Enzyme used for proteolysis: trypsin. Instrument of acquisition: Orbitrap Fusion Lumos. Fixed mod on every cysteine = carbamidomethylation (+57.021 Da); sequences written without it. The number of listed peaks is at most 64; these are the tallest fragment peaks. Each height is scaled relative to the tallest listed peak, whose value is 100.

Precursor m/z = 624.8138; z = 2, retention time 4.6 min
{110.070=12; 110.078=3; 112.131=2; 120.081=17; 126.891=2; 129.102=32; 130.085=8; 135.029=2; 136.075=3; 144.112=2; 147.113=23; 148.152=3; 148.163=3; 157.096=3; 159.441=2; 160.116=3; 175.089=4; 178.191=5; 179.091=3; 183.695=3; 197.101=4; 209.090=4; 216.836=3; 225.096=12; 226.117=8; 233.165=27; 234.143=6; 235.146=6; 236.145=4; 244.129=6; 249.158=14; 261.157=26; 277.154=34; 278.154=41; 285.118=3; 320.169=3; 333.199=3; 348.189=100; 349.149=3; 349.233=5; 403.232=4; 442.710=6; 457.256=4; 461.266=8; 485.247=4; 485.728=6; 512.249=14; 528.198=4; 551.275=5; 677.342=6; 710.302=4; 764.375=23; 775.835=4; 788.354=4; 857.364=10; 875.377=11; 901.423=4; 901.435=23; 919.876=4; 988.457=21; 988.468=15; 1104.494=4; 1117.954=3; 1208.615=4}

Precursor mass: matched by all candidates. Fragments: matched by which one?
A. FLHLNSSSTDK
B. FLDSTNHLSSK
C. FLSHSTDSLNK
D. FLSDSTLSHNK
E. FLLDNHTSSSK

FLSHSTDSLNK, listed as C. Match counts for b and y ions: 4 for A, 5 for B, 12 for C, 8 for D and 6 for E.

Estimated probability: 99%
Matched peaks:
- 348.189: b3+
- 129.102: y1-H2O+
- 233.165: a2+
- 261.157: b2+
- 147.113: y1+
- 901.435: y8+
- 764.375: y7+
- 988.457: y9+
- 120.081: imm. F
- 988.468: b9+
- 225.096: int SH
- 110.070: imm. H
- 875.377: b8+
- 857.364: b8-H2O+
- 461.266: y4+
- 130.085: y1-NH3+
- 677.342: y6+
- 485.728: b9-H2O++
- 442.710: y8-NH3++
- 244.129: y2-NH3+
- 551.275: y10++
- 788.354: b7+
- 485.247: b4+
- 197.101: int SH-CO
- 457.256: a4+